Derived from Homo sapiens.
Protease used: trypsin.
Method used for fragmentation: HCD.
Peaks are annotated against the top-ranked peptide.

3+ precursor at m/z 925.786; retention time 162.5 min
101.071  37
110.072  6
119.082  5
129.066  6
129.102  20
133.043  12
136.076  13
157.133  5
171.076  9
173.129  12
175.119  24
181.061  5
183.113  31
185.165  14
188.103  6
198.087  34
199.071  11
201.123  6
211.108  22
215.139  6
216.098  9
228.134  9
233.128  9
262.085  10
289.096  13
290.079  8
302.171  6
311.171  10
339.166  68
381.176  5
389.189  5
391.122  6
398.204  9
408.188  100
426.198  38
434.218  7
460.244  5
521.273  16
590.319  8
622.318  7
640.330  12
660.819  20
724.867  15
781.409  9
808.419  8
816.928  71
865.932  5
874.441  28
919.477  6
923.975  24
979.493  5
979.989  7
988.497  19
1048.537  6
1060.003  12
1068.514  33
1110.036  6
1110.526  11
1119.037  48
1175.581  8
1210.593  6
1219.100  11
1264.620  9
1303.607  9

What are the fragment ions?
mz,ion
175.119,y1 +R
434.218,y3 +QM
590.319,y4 +R
919.477,y7 +SLE
460.244,y7++
660.819,y11++
724.867,y12++ +K
781.409,y13++ +L
816.928,y14++ +A
874.441,y15++ +D
923.975,y16++ +V
988.497,y17++ +E
1068.514,y18++ +C[Carbamidomethyl]
1119.037,y19++ +T
1175.581,y20++ +L
1219.100,y21++ +S
211.108,b2 +[Gln->pyro-Glu]-QV
339.166,b3 +Q
426.198,b4 +S
640.330,b6 +LT
1303.607,y11-NH3
808.419,y14-NH3++
865.932,y15-NH3++
979.493,y17-H2O++
979.989,y17-NH3++
1060.003,y18-NH3++
1110.036,y19-H2O++
1110.526,y19-NH3++
408.188,b4-H2O
521.273,b5-H2O
622.318,b6-H2O
183.113,a2
311.171,a3
398.204,a4
173.129,internal-SL-CO
188.103,internal-QS-CO
198.087,internal-QS-H2O
201.123,internal-SL
215.139,internal-LT
216.098,internal-QS
228.134,internal-VQ
262.085,internal-TC[Carbamidomethyl]
290.079,internal-C[Carbamidomethyl]E
302.171,internal-SLT
101.071,imm. Q
133.043,imm. C(cam)

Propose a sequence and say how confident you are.
[Gln->pyro-Glu]-QVQSLTC[Carbamidomethyl]EVDALKGTNESLERQMR
Probability correct: 99%

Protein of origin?
Vimentin (VIM, P08670), residues 322 to 345.

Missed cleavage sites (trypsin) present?
2 altogether: after K13 and R21.

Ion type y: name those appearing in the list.
y1, y3, y4, y7, y11, y12, y13, y14, y15, y16, y17, y18, y19, y20 and y21.